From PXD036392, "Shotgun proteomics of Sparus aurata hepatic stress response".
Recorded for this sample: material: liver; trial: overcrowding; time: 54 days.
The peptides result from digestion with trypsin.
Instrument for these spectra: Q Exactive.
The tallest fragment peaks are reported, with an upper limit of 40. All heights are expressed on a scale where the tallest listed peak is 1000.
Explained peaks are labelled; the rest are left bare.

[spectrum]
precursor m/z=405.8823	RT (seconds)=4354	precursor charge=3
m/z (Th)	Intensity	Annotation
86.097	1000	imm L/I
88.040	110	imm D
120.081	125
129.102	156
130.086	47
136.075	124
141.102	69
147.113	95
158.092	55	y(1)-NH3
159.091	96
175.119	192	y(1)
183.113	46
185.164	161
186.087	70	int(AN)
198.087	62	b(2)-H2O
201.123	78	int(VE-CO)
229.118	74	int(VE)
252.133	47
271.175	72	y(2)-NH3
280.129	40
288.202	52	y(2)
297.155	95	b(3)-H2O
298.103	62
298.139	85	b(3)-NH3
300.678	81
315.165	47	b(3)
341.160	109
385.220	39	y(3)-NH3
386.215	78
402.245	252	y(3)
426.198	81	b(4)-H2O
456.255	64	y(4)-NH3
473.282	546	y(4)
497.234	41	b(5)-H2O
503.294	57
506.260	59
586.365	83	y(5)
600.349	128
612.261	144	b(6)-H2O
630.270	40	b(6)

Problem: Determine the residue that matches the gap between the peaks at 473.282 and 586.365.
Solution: The two peaks differ by 113.083; this matches leucine or isoleucine (L/I), residue mass 113.084.

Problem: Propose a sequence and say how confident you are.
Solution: QSVEADIANLR
Assignment confidence: high

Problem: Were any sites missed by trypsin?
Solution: None were missed.

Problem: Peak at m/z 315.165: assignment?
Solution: That peak, m/z 315.165, is b(3): the first 3 residues (QSV), charge 1+.

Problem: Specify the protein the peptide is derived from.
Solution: Type I keratin-like protein (C0LMQ3), residues 80 to 90 (other genes whose proteins hold it: 1).

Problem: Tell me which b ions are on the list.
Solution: b3 and b6.